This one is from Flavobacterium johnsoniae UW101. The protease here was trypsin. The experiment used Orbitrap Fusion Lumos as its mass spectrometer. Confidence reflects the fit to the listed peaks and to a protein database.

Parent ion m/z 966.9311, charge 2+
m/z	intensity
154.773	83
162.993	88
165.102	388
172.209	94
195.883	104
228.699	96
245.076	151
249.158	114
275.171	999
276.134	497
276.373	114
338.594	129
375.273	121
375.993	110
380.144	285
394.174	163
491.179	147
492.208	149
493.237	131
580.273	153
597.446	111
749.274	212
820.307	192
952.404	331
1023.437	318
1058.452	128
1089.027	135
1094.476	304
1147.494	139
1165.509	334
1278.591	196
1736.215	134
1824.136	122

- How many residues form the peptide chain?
  Residue count: 18.

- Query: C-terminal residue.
  Lysine, symbol K.

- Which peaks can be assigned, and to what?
  y3 275.171
y4 493.237
y5 580.273
y9 952.404
y10 1023.437
y11 1094.476
y12 1165.509
y13 1278.591
b2 276.134
b4 492.208
y12-H2O 1147.494
DE internal 245.076
TDY internal 380.144

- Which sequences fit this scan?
  FQTDYLAAAGADESW(+31.99)GAK - very likely

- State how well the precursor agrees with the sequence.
  That is an error of -3.1 ppm, since the calculated m/z is 966.9341.

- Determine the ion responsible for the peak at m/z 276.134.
  What appears at m/z 276.134 is b2, namely the first 2 residues (FQ), charge 1+.